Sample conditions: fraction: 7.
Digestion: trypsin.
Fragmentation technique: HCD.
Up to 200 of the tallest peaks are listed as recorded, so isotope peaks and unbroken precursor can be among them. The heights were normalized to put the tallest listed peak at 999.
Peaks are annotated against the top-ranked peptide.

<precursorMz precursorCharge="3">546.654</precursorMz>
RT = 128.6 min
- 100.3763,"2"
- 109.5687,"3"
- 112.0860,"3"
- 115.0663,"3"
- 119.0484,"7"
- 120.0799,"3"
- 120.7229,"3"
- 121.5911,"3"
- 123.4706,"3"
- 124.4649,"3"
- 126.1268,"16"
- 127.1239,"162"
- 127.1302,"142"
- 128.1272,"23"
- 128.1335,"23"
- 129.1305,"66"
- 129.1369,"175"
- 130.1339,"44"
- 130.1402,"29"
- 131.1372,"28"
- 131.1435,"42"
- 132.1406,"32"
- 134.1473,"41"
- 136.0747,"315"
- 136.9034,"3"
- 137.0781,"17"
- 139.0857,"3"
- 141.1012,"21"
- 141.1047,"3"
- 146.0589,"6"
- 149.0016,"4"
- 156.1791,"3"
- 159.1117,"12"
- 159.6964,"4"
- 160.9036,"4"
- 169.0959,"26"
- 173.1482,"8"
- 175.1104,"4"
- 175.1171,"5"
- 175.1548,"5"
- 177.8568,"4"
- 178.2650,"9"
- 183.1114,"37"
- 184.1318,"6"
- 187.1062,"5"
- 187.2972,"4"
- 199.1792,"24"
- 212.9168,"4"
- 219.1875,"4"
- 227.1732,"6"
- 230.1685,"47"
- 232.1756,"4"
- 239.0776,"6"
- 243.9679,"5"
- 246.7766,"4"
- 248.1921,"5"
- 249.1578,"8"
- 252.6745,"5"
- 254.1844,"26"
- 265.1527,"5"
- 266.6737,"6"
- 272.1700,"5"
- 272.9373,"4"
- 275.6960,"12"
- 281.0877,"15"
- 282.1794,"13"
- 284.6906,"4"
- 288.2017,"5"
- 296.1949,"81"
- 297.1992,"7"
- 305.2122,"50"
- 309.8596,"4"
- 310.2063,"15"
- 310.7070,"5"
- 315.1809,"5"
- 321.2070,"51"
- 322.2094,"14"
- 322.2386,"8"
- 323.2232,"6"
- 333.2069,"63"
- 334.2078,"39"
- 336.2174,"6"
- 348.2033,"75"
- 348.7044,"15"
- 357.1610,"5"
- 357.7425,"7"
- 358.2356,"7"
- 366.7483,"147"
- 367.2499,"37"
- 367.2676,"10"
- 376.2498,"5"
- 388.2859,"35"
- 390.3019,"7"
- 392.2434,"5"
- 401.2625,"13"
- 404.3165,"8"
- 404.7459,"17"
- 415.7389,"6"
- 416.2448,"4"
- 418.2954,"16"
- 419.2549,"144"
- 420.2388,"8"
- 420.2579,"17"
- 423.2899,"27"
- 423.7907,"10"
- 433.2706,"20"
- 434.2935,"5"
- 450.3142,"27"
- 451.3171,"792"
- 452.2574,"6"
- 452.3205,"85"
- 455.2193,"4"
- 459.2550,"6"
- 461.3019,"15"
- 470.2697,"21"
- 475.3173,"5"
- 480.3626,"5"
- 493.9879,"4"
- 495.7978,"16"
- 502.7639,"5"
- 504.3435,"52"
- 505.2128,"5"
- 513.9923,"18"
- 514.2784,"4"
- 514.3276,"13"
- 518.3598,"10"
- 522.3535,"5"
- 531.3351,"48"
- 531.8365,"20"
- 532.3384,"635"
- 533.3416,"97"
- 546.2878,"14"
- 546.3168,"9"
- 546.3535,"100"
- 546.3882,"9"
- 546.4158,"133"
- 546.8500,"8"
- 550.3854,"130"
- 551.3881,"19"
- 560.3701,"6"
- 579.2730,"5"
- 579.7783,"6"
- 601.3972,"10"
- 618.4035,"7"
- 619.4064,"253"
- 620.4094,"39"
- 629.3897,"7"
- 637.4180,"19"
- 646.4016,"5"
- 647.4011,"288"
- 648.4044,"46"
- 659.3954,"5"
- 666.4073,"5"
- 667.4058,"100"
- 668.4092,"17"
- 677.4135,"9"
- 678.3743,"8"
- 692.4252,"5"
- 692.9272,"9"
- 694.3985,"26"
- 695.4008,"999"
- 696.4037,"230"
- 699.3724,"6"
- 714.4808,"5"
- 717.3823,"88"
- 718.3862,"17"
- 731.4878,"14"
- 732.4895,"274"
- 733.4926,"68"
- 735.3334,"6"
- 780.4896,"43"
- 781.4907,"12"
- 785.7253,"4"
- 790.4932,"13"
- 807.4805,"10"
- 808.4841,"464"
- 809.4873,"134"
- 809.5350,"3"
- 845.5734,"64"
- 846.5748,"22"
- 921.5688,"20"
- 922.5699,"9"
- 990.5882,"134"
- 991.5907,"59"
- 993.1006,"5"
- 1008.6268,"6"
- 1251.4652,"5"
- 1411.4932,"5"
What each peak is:
  451.32 y1
  550.39 y2
  275.70 y2^2
  717.38 y3
  415.74 y4^2
  419.25 b1
  532.34 b2
  695.40 b3
  808.48 b4
  921.57 b5
  434.29 y1-NH3
  619.41 y3-H3PO4
  699.37 y3-H2O
  310.21 y3-H3PO4^2
  732.49 y4-H3PO4
  366.75 y4-H3PO4^2
  845.57 y5-H3PO4
  423.29 y5-H3PO4^2
  1008.63 y6-H3PO4
  678.37 b3-NH3
  990.59 b6-H3PO4
  504.34 a2
  667.41 a3
  780.49 a4
  513.99 precursor-H3PO4^3
  199.18 internal II-CO
  227.17 internal II
  281.09 internal IS[Phospho]
  136.07 Imm-Y
  305.21 intact tag
  126.13 tag reporter
  127.12 tag reporter
  127.13 tag reporter
  128.13 tag reporter
  128.13 tag reporter
  129.13 tag reporter
  129.14 tag reporter
  130.13 tag reporter
  130.14 tag reporter
  131.14 tag reporter
  131.14 tag reporter
  132.14 tag reporter
  134.15 tag reporter
  137.08 Imm-Y isotope
  310.71 y3-H3PO4^2 isotope
  367.25 y4-H3PO4^2 isotope
  416.24 y4^2 isotope
  420.26 b1 isotope
  423.79 y5-H3PO4^2 isotope
  452.32 y1 isotope
  514.33 precursor-H3PO4^3 isotope
  533.34 b2 isotope
  551.39 y2 isotope
  620.41 y3-H3PO4 isotope
  668.41 a3 isotope
  696.40 b3 isotope
  718.39 y3 isotope
  733.49 y4-H3PO4 isotope
  781.49 a4 isotope
  809.49 b4 isotope
  846.57 y5-H3PO4 isotope
  922.57 b5 isotope
  991.59 b6-H3PO4 isotope
Candidate: [TMTpro]-NLYIIS[Phospho]VK[TMTpro] 0.99
PTMs: a TMTpro tag on the N-terminus, phosphorylation on S6 and a TMTpro tag on K8
Monoisotopic mass: 1636.9450 Da
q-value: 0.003
Order not shown by the fragments: none